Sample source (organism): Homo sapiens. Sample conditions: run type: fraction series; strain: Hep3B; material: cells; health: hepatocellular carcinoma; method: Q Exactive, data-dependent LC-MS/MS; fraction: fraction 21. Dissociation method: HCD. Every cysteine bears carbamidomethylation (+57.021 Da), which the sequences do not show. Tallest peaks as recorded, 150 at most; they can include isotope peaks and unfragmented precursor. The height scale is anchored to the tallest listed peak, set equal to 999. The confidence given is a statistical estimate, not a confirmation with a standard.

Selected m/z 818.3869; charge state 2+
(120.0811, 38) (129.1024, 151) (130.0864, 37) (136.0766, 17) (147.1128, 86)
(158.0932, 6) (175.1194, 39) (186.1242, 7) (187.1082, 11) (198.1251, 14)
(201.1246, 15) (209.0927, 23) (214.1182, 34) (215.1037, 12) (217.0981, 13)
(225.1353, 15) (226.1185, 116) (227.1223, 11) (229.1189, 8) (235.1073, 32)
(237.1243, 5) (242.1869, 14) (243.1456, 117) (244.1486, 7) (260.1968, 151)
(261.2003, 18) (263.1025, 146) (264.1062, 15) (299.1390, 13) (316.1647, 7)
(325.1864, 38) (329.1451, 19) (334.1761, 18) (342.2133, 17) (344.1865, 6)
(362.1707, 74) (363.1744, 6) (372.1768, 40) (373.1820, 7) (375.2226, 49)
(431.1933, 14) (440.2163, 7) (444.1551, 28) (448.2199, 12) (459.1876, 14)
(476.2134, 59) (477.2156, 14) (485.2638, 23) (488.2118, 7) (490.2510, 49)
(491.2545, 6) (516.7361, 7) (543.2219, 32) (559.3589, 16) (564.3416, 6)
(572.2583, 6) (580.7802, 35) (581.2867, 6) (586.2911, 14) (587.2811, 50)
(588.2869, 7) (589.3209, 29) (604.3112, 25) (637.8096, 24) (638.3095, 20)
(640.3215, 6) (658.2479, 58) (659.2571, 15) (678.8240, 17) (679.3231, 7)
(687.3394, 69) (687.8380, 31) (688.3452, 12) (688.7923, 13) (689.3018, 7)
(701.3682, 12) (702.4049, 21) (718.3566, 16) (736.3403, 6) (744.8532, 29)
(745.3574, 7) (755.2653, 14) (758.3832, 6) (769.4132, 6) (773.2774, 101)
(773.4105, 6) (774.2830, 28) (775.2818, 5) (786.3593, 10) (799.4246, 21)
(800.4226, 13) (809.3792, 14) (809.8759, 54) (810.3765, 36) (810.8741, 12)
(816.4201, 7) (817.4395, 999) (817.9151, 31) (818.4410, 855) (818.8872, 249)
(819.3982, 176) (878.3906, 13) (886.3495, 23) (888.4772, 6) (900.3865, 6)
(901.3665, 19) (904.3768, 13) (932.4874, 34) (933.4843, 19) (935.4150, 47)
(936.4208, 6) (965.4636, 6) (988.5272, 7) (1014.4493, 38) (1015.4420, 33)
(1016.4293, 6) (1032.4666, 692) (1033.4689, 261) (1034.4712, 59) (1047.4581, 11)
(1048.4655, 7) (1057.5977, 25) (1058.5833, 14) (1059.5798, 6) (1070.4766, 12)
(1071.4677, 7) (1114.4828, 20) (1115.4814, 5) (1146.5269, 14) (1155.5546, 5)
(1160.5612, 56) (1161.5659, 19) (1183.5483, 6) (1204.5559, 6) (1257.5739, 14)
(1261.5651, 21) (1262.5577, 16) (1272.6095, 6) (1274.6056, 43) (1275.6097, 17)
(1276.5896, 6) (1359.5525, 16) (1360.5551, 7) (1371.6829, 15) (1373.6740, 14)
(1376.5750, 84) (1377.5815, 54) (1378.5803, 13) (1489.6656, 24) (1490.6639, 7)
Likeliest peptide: FDVNKPGCEVDDLK (very strong)
Formula: C70H110N18O25S
Mass error: -1.1 ppm
Observed mass: 1634.759 Da
Order not shown by the fragments: none
Peak labels: 1032.4666 y9, 1033.4689 y9 M+1, 129.1024 y1-H2O, 260.1968 y2, 263.1025 b2, 243.1456 internal NK, 147.1128 y1, 1376.5750 b12, 362.1707 b3, 687.3394 y12(2+), 476.2134 b4, 1034.4712 y9 M+2, 658.2479 internal PGCEVD, 1160.5612 y10, 809.8759 precursor-NH3(2+), 1377.5815 b12 M+1, 587.2811 b5-NH3, 490.2510 y4, 375.2226 y3, 935.4150 y8, 1274.6056 y11, 120.0811 F immonium, 1014.4493 y9-H2O, 130.0864 y1-NH3, 810.3765 precursor-NH3(2+) M+1, 580.7802 y10(2+), 214.1182 internal VN, 235.1073 a2, 543.2219 internal PGCEV, 687.8380 y12(2+) M+1, 744.8532 y13(2+), 589.3209 y5, 444.1551 internal PGCE, 604.3112 b5, 637.8096 y11(2+), 1489.6656 b13, 638.3095 y11(2+) M+1, 329.1451 internal DVN, 1161.5659 y10 M+1, 261.2003 y2 M+1, 334.1761 a3, 678.8240 y12-NH3(2+), 1275.6097 y11 M+1, 342.2133 internal VNK, 1359.5525 b12-NH3, 718.3566 y6, 201.1246 internal EV-CO, 264.1062 b2 M+1, 659.2571 internal PGCEVD M+1, 1257.5739 y11-NH3, 459.1876 b4-NH3, 1373.6740 y12, 242.1869 y2-H2O, 809.3792 precursor-H2O(2+), 1146.5269 b10, 477.2156 b4 M+1, 1378.5803 b12 M+2, 878.3906 y7, 688.7923 b12(2+), 701.3682 b6, 448.2199 a4, 688.3452 y12(2+) M+2, 215.1037 internal DV, 810.8741 precursor-NH3(2+) M+2, 1047.4581 b9, 187.1082 internal DV-CO, 229.1189 internal EV, 244.1486 internal NK M+1, 1490.6639 b13 M+1, 186.1242 internal VN-CO, 1048.4655 b9 M+1, 745.3574 y13(2+) M+1, 588.2869 b5-NH3 M+1, 679.3231 y12-NH3(2+) M+1, 516.7361 y9(2+), 1360.5551 b12-NH3 M+1, 936.4208 y8 M+1, 491.2545 y4 M+1, 363.1744 b3 M+1, 581.2867 y10(2+) M+1, 758.3832 b7